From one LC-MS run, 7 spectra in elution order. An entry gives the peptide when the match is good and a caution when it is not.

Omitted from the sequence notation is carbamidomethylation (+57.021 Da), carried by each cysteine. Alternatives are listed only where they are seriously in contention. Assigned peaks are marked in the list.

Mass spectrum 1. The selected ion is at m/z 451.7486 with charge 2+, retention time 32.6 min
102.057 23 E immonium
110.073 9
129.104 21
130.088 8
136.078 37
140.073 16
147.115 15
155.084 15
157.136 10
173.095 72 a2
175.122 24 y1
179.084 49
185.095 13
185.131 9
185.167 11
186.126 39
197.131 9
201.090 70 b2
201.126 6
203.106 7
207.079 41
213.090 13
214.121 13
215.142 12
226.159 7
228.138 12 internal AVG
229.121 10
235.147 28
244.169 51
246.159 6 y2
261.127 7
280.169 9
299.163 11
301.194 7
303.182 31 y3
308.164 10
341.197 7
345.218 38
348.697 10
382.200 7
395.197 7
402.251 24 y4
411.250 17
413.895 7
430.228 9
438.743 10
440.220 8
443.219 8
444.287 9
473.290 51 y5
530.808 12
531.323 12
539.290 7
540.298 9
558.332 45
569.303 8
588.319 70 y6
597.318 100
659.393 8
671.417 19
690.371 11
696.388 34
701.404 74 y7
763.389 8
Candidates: {"AELDAVGAR as its M+1 isotope": "almost certain"}
PTMs: none; Bond coverage: 7 of 8; Source protein: Cell division protein FtsA (ftsA, A0AAW9K7F0); Precursor neutral mass: 901.483 Da (M+1 peak)

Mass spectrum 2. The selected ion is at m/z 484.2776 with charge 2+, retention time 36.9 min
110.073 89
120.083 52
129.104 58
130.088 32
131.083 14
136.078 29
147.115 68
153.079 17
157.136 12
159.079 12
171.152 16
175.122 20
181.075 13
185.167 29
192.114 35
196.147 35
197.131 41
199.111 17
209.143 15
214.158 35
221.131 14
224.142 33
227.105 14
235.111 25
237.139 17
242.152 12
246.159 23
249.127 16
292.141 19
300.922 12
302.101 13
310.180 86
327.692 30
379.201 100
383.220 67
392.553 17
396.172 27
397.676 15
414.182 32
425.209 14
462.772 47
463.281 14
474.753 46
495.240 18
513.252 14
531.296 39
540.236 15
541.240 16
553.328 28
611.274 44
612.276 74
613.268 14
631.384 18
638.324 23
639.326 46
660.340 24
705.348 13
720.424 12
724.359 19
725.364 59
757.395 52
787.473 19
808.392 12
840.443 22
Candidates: unidentified
Precursor neutral mass: 966.541 Da

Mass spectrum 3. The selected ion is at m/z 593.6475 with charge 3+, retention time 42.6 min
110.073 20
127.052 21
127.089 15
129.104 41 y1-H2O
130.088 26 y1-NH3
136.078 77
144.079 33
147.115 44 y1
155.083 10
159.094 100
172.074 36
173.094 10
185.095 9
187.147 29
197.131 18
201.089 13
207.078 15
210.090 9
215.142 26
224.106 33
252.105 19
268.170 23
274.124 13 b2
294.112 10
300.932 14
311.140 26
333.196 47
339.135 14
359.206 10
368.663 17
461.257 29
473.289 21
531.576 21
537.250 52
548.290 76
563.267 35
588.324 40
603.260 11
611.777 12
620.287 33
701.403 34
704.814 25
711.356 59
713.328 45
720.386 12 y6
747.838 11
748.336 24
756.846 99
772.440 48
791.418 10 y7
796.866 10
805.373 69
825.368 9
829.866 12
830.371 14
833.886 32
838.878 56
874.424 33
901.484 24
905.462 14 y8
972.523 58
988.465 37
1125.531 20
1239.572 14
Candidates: {"ICKETLQNAEETLTK as its M+1 isotope": "highly likely"}
PTMs: only the fixed ones; Bond coverage: 5 of 14; Source protein: Exodeoxyribonuclease 7 small subunit (xseB, A0AAW9JST0); Precursor neutral mass: 1777.921 Da (M+1 peak)

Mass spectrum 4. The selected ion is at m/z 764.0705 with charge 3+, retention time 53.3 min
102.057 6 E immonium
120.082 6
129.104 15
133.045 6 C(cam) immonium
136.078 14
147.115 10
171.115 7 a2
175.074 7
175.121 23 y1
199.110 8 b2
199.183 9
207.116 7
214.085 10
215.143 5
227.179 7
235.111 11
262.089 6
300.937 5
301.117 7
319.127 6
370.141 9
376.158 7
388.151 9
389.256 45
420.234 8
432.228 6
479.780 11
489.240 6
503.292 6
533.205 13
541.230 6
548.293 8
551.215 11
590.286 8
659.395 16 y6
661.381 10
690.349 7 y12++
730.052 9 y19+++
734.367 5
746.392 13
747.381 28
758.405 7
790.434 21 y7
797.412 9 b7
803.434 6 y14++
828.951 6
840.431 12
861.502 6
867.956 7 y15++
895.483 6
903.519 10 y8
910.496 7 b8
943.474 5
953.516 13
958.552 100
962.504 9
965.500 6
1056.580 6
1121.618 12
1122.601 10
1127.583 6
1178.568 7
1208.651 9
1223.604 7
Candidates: {"TPENLEIITCSQLMGEGIKR as its M+1 isotope": "highly likely"}
PTMs: only the fixed ones; Bond coverage: 10 of 19; Source protein: Putative ribose-phosphate pyrophosphokinase (prs, A0AAW9K5U8); Precursor neutral mass: 2289.190 Da (M+1 peak)

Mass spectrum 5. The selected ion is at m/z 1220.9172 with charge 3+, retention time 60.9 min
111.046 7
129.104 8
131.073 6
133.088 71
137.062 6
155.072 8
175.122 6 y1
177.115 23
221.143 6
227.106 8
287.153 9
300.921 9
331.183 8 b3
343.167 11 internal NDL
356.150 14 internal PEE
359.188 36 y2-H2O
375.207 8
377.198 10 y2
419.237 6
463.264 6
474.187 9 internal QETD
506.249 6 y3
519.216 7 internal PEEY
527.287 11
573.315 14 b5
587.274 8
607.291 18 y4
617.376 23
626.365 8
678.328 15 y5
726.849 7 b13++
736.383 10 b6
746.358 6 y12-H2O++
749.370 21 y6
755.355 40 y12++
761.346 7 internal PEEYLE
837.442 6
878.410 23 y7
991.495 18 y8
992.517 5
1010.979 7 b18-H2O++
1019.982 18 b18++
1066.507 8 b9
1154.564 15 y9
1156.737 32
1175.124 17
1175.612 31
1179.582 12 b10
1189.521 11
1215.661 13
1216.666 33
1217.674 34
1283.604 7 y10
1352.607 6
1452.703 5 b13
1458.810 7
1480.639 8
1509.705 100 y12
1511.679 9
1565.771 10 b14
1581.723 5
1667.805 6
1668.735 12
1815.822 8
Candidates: {"MKAEIYTNDLGTDIQETDIPEEYLEAATEW[Oxidation]R": "highly likely"}
PTMs: oxidation on W30; Bond coverage: 19 of 30; Source protein: Elongation factor G (fusA, A0AAW9K0S9); Precursor neutral mass: 3659.730 Da

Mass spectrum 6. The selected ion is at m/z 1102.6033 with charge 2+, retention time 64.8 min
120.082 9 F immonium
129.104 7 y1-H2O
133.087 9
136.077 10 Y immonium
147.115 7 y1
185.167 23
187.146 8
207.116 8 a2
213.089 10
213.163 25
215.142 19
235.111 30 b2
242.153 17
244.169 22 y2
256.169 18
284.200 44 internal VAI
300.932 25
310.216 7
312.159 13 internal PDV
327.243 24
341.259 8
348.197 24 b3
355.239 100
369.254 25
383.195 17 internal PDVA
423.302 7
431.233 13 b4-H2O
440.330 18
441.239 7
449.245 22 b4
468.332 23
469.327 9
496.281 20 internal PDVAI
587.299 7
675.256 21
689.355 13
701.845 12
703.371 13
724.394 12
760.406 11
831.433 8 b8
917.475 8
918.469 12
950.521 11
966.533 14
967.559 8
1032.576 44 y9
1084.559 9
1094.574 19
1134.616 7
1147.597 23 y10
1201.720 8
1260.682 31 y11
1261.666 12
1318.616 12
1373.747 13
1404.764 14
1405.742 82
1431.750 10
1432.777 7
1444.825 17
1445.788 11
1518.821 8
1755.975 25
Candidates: {"YALTPDVAIIDPQFVMSVPK": "highly likely"}
PTMs: none; Bond coverage: 9 of 19; Source protein: Aldehyde-alcohol dehydrogenase (adhE, A0AAW9JXB7); Precursor neutral mass: 2203.192 Da

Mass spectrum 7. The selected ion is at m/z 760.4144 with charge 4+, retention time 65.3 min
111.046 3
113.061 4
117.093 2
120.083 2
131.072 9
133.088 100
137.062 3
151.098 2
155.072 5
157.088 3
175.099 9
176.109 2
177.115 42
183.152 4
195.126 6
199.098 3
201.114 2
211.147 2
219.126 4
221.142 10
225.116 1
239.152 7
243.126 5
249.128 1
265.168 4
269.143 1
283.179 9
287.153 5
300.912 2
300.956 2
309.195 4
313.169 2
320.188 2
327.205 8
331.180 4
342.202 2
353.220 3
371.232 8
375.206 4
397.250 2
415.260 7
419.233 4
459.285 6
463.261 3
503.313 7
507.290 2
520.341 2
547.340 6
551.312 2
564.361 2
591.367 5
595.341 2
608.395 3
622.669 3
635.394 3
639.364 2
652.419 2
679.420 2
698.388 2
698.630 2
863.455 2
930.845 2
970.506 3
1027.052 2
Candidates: none found
Precursor neutral mass: 3037.628 Da

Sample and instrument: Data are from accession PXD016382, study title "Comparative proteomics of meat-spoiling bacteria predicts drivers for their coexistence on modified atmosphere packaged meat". Recorded for this sample: material: bacterial cells; medium: meat simulation medium; time: exponential growth phase. Protein cleavage by trypsin. Fragmentation by HCD; spectra measured on Q Exactive HF-X.